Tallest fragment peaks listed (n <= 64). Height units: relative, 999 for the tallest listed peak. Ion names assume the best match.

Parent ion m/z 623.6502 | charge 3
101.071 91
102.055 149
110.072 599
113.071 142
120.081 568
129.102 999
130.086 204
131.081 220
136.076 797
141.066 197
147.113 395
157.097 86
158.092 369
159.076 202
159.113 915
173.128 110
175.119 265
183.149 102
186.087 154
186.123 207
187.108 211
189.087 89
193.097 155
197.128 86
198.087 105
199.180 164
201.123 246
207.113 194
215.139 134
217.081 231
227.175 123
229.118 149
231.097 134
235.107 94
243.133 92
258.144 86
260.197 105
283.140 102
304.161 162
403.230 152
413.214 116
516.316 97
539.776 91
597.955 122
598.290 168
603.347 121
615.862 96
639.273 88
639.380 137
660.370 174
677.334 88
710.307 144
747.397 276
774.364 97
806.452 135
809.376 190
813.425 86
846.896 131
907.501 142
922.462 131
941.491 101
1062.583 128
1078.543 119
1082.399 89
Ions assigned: E immonium 102.055, H immonium 110.072, y1-H2O 129.102, y1-NH3 130.086, Y immonium 136.076, y1 147.113, a2 158.092, b2 186.087, y2 260.197, y9²⁺ 539.776, b7-NH3 774.364, y8 941.491, y9 1078.543
Candidates:
  NATEIVYHMEAVHNIK | 0.90
Modified residues: none
Monoisotopic mass: 1867.9251 Da
Neutral mass: 1867.929 Da

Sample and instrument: The sample under study is from Drosophila melanogaster. Proteins were proteolysed with trypsin. Recorded with HCD fragmentation (instrument: Q Exactive).